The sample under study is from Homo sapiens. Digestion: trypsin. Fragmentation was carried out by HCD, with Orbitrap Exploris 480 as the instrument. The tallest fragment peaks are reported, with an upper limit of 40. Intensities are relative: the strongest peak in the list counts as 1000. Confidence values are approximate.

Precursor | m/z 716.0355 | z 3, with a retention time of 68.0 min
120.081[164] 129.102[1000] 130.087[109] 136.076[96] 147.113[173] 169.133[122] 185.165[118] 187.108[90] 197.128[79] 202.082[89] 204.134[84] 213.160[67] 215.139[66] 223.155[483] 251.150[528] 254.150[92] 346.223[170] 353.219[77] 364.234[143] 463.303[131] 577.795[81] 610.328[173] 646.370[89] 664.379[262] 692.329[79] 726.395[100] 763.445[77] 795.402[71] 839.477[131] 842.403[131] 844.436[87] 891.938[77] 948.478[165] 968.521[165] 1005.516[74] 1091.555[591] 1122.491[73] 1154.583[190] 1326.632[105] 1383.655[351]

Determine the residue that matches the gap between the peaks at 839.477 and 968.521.
The difference is 129.044, which corresponds to glutamate (E), residue mass 129.043.

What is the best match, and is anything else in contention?
HLLVSNVGGDGEEIERFFK
ID confidence: near certain, 99%

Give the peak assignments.
immonium F = 120.081 | y(1)-H2O+ = 129.102 | y(1)-NH3+ = 130.087 | y(1)+ = 147.113 | int LV-CO = 185.165 | int VS = 187.108 | int SN = 202.082 | int LV = 213.160 | a(2)+ = 223.155 | b(2)+ = 251.150 | b(3)-H2O+ = 346.223 | b(3)+ = 364.234 | b(4)+ = 463.303 | y(9)++ = 577.795 | b(6)-H2O+ = 646.370 | b(6)+ = 664.379 | y(12)++ = 692.329 | y(5)+ = 726.395 | b(7)+ = 763.445 | y(6)+ = 839.477 | y(15)++ = 842.403 | y(16)++ = 891.938 | y(17)++ = 948.478 | y(7)+ = 968.521 | y(9)+ = 1154.583 | y(11)+ = 1326.632 | y(12)+ = 1383.655

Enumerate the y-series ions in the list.
y1, y5, y6, y7, y9, y11, y12, y15, y16 and y17.

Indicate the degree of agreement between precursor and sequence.
The calculated m/z is 716.0358, so the error is -0.4 ppm.

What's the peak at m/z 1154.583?
mz=1154.583; ion=y(9)+; description=the last 9 residues (GEEIERFFK), charge 1+